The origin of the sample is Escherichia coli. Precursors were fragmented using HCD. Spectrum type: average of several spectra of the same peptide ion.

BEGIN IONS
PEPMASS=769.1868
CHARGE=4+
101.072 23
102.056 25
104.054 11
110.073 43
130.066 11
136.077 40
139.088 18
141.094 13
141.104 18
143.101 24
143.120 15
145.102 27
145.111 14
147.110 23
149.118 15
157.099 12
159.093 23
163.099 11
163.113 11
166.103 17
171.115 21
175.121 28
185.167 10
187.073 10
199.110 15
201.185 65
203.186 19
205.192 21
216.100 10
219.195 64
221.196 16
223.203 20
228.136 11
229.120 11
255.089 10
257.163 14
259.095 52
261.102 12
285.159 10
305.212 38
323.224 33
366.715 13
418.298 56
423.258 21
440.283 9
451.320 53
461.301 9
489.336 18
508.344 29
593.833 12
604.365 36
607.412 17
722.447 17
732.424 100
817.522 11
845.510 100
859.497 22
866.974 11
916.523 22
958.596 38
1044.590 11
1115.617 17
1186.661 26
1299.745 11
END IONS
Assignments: y1 at 451.320, y2 at 508.344, y3 at 607.412, y4 at 722.447, y5 at 859.497, y6 at 916.523, y7 at 1044.590, y8 at 1115.617, y9 at 1186.661, y9 2+ at 593.833, y10 at 1299.745, y14 2+ at 866.974, b1 at 418.298, b2 at 489.336, b3 at 604.365, b4 at 732.424, b5 at 845.510, b6 at 958.596, a5 at 817.522, int. GI-CO at 143.120, int. VG at 157.099, int. GI at 171.115, int. AD at 187.073, int. NT at 216.100, int. GGI at 228.136, int. GGGI at 285.159, Imm-Q at 101.072, Imm-H at 110.073, tag ion at 305.212
Peptide: [+304.2054]-IADQLIVGGGIANTFIAAQGHDVGK[+304.2054] [0.99]
Elemental formula: C123[13C]14H225N37[15N]2O40 | Theoretical neutral mass: 3072.7181 Da | Share of listed intensity explained: 52% | Cleavages seen: 17 of 24 | Taxon: Escherichia coli